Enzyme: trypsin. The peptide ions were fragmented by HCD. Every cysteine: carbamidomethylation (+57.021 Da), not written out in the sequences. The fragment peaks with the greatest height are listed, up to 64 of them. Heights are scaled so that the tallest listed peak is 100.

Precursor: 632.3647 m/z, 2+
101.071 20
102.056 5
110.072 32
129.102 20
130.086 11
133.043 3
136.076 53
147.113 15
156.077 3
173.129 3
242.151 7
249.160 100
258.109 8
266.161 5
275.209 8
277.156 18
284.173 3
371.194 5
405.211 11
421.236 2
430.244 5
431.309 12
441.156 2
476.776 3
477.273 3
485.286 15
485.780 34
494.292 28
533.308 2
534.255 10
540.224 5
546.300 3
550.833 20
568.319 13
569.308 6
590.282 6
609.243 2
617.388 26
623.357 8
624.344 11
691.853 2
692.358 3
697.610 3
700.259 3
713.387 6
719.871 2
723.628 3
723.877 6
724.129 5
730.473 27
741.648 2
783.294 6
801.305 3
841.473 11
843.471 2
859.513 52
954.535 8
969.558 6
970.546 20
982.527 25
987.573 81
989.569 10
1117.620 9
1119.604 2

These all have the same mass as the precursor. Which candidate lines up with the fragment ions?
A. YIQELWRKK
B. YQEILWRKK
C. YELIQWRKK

A

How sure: 99%
Ion assignments: y1 (147.113), y2 (275.209), y3 (431.309), y4 (617.388), y5 (730.473), y6 (859.513), y7 (987.573), y7^2 (494.292), y8^2 (550.833), b2 (277.156), b3 (405.211), b4 (534.255), b8 (1117.620), y1-H2O (129.102), y1-NH3 (130.086), y7-H2O (969.558), y7-NH3 (970.546), y7-H2O^2 (485.286), y7-NH3^2 (485.780), a2 (249.160), p-H2O^2 (623.357), internal-IQ (242.151), internal-QE (258.109), internal-IQE (371.194), imm(Q) (101.071), imm(E) (102.056), imm(Y) (136.076)